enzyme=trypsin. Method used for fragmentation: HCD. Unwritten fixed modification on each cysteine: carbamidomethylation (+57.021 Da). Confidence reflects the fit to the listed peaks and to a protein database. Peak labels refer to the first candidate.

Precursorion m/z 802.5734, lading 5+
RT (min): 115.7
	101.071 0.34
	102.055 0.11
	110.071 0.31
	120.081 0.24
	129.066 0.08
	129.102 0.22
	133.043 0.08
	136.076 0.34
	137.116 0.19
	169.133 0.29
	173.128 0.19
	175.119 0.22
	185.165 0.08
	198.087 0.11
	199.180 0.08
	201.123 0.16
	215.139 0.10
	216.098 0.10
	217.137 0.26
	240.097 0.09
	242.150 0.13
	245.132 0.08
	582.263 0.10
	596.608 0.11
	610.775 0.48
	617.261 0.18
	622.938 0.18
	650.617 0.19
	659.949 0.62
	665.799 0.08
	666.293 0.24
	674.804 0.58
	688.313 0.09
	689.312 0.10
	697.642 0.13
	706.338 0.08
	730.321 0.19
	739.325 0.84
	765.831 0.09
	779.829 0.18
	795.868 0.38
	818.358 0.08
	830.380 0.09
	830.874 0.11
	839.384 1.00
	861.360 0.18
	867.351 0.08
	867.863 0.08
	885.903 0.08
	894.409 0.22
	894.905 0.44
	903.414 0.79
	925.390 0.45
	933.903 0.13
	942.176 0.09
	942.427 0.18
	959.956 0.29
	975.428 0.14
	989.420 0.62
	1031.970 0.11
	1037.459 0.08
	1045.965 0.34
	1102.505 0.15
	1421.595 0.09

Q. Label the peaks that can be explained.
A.
y1	175.12
y5	706.34
y9²⁺	582.26
y10²⁺	610.78
y11²⁺	674.80
y12²⁺	739.33
y13²⁺	795.87
y14²⁺	839.38
y15²⁺	903.41
y16²⁺	959.96
b2	245.13
b12	1421.60
b13²⁺	779.83
b14²⁺	861.36
b15²⁺	925.39
b15³⁺	617.26
b16²⁺	989.42
b16³⁺	659.95
b17²⁺	1045.97
b17³⁺	697.64
b18²⁺	1102.51
y5-NH3	689.31
y6-NH3	818.36
y11-H2O²⁺	665.80
y11-NH3²⁺	666.29
y12-H2O²⁺	730.32
y14-H2O²⁺	830.38
y14-NH3²⁺	830.87
y15-H2O²⁺	894.41
y15-NH3²⁺	894.91
a2	217.14
internal GA	129.07
internal SL-CO	173.13
internal QS-H2O	198.09
internal SL	201.12
internal QS	216.10
internal QL	242.15
imm(Q)	101.07
imm(E)	102.06
imm(H)	110.07
imm(C(cam))	133.04
imm(Y)	136.08

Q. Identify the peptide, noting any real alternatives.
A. LMAEREYGSCSHHYQQLLQSLEQGAQEESRCQR (prob. 0.99)

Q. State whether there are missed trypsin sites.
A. 2 missed, following R5 and R30.

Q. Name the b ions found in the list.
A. b2, b12, b13, b14, b15, b16, b17 and b18.